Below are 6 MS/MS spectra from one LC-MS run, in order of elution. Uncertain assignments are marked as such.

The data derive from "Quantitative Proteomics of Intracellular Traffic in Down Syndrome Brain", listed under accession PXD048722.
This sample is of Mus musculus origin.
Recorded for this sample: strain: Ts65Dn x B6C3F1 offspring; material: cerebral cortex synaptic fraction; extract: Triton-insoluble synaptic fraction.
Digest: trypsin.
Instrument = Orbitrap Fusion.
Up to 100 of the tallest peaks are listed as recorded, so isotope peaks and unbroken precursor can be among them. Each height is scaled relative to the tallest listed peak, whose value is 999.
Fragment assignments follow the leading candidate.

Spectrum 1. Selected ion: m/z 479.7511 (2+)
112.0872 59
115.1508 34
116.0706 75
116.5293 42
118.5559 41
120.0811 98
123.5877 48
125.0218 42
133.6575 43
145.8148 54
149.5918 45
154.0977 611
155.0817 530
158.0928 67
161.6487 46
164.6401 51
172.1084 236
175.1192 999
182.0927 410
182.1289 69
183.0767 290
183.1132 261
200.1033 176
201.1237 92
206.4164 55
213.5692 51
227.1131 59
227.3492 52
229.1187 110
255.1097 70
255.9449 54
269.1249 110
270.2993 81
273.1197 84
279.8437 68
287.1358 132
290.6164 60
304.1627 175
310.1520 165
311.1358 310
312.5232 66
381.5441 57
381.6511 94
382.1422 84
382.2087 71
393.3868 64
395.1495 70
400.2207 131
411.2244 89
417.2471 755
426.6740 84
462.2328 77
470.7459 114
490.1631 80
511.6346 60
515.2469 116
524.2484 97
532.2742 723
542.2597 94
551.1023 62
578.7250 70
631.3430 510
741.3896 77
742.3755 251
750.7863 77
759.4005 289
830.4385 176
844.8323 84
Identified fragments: nothing assigned
Top candidate: no reliable match

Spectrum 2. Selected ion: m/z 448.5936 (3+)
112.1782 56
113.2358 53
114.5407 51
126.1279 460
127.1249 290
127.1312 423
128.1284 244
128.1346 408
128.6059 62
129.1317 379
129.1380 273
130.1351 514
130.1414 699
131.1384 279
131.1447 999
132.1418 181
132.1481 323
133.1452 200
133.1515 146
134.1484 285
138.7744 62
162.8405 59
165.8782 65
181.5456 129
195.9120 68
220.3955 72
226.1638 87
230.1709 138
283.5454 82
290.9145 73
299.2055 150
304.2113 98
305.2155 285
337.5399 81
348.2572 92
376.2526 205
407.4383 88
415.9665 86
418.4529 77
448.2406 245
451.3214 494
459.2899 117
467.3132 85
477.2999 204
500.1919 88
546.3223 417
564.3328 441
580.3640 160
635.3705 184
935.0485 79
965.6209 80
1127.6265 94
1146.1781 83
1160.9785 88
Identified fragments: reporter ion (126.13), reporter ion (127.12), reporter ion (127.13), reporter ion (128.13), reporter ion (128.13), reporter ion (129.13), reporter ion (129.14), reporter ion (130.14), reporter ion (130.14), reporter ion (131.14), reporter ion (131.14), reporter ion (132.14), reporter ion (132.15), reporter ion (133.15), reporter ion (133.15), reporter ion (134.15), y1++ (226.16), cleaved tag (305.22), a1 (348.26), b1 (376.25), y1 (451.32), b2-H2O (459.29), b2 (477.30), b3-H2O (546.32), b3 (564.33), y2 (580.36), b4 (635.37)
Top candidate: [TMTpro]-ATSAEEK[TMTpro], very likely, 85%
Modified residues: a TMTpro tag on the N-terminus and a TMTpro tag on K7
Mass error: +0.0 ppm
Cleavages seen: 6 of 6
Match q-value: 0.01
Organism: Mus musculus

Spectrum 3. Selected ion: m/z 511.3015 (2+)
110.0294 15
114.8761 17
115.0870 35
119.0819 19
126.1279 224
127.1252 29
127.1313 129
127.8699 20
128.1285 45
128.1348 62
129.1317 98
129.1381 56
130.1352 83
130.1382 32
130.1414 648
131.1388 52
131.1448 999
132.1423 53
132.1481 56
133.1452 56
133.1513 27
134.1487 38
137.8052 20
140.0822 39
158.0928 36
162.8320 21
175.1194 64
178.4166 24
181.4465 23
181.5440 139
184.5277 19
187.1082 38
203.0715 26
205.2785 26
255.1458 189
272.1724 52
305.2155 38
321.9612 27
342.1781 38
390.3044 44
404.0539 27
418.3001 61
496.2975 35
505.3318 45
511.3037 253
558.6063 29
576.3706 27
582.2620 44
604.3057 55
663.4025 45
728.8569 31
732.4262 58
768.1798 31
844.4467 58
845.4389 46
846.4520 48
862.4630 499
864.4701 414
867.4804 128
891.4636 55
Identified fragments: reporter ion (126.13), reporter ion (127.13), reporter ion (127.13), reporter ion (128.13), reporter ion (128.13), reporter ion (129.13), reporter ion (129.14), reporter ion (130.14), reporter ion (130.14), reporter ion (130.14), reporter ion (131.14), reporter ion (131.14), reporter ion (132.14), reporter ion (132.15), reporter ion (133.15), reporter ion (133.15), reporter ion (134.15), y1-NH3 (158.09), y1 (175.12), y2-NH3 (255.15), y2 (272.17), cleaved tag (305.22), y3-NH3 (342.18), a1 (390.30), b1 (418.30), b2 (505.33), parent++ (511.30), b3 (576.37), y6 (604.31), b4 (663.40), b5-H2O (732.43)
Top candidate: [TMTpro]-ISASSPR, very likely, 85%
Modified residues: a TMTpro tag on the N-terminus
Mass error: -0.4 ppm
Cleavages seen: 6 of 6

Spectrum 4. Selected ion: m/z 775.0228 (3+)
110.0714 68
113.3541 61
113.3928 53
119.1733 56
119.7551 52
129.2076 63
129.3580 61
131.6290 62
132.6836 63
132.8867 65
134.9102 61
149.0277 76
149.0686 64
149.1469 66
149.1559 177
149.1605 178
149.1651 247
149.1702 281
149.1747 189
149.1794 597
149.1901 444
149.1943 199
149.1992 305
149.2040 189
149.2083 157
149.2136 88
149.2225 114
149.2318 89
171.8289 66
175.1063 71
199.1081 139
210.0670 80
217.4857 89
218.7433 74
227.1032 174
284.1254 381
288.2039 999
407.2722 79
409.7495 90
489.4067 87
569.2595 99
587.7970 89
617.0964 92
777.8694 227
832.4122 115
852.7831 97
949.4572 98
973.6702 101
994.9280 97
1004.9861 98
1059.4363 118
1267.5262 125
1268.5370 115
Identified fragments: Imm-H (110.07), internal-PEG (284.13), y2 (288.20), internal-PEGLGD (569.26), y11++ (587.80), y15++ (777.87), y8 (832.41)
Top candidate: [Acetyl]-SAPEGLGDAHGDADRGDLSGDLR, toss-up, 60%

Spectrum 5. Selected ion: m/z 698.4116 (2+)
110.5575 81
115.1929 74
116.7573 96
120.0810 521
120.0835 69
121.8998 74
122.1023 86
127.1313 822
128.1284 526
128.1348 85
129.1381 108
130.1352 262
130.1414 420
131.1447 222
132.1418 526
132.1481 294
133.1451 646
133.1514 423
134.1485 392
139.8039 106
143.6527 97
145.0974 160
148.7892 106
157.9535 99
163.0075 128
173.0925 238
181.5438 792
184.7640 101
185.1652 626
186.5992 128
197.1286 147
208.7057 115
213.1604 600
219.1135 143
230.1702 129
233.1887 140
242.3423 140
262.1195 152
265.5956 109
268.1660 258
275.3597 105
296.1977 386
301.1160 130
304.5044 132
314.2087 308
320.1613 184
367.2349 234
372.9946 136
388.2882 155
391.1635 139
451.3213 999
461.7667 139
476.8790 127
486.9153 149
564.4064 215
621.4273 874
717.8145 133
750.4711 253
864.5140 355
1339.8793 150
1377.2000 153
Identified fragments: reporter ion (127.13), reporter ion (128.13), reporter ion (128.13), reporter ion (129.14), reporter ion (130.14), reporter ion (130.14), reporter ion (131.14), reporter ion (132.14), reporter ion (132.15), reporter ion (133.15), reporter ion (133.15), reporter ion (134.15), y1 (451.32), y2 (564.41), y4 (750.47)
Top candidate: [TMTpro]-M[Oxidation]PPGEIK[TMTpro], toss-up, 45%

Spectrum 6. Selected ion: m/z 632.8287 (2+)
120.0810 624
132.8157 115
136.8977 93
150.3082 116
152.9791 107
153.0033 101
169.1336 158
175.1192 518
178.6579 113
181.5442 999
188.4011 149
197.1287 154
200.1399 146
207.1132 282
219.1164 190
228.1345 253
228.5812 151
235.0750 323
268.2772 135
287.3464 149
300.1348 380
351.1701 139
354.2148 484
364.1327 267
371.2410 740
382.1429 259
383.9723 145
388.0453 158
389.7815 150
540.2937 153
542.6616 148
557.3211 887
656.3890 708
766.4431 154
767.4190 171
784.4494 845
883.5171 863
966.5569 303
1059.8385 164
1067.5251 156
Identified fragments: nothing assigned
Top candidate: no peptide assigned